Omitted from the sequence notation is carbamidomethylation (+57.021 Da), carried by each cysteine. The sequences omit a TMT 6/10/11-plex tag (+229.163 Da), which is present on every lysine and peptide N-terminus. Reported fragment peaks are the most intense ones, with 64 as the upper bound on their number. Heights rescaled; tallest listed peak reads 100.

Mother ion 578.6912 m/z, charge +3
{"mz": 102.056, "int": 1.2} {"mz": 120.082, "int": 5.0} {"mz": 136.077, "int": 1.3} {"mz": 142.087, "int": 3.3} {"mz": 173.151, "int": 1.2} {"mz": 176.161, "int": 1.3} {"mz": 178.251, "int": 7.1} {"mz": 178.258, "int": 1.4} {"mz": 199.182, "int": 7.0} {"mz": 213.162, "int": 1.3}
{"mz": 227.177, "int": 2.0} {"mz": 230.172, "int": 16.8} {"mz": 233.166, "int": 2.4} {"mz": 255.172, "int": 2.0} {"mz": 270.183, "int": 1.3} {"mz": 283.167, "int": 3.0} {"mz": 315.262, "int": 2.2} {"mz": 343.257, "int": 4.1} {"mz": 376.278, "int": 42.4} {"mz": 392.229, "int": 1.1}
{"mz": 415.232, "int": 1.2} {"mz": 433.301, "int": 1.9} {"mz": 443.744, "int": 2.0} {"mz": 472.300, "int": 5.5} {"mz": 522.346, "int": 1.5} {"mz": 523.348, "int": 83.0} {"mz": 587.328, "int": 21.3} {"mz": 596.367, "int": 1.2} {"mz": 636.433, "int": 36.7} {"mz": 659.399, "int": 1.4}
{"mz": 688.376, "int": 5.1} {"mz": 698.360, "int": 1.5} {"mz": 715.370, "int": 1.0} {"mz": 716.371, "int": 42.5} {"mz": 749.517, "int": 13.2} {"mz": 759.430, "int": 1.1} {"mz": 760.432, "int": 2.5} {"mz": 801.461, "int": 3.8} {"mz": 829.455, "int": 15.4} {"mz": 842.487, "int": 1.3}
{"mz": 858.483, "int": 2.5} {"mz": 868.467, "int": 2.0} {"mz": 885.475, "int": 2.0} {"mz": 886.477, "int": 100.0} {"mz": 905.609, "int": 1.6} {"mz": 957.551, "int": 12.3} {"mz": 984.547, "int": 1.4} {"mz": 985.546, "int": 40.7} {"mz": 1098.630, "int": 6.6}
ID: LEDELGVLLFK (confident, 99%)
Formula: C76[13C]8H138N14[15N]2O22
Precursor mass error: +7.9 ppm
Share of listed intensity explained: 92%
Protein: Transcriptional regulator, LysR family (Dhaf_4866, B8G0C5)
Residues: 39-49
Protein's organism: Desulfitobacterium hafniense
Order not shown by the fragments: none
Fragment ions: 102.056 is imm E | 120.082 is imm F | 199.182 is int. LL-CO | 213.162 is int. VL | 227.177 is int. LL | 230.172 is tag ion | 270.183 is int. LGV | 315.262 is a1 | 343.257 is b1 | 376.278 is y1 | 472.300 is b2 | 523.348 is y2 | 587.328 is b3 | 636.433 is y3 | 688.376 is a4 | 698.360 is b4-H2O | 716.371 is b4 | 749.517 is y4 | 801.461 is a5 | 829.455 is b5 | 858.483 is a6 | 868.467 is b6-H2O | 886.477 is b6 | 905.609 is y6 | 957.551 is a7 | 985.546 is b7 | 1098.630 is b8

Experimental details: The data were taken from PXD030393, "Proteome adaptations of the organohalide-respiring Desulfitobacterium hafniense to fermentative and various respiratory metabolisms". Source organism: Desulfitobacterium hafniense DCB-2. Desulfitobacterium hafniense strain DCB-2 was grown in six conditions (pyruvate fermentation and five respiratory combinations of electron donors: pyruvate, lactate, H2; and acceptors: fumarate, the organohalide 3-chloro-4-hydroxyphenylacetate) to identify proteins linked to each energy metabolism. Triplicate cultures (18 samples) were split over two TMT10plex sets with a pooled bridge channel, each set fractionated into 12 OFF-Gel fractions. Conditions of this sample: strain: DCB-2; material: cells; extract: OFF-Gel peptide fraction; fraction: 01. The peptides result from digestion with trypsin. Fragmentation was carried out by HCD, with Orbitrap Fusion Lumos as the instrument.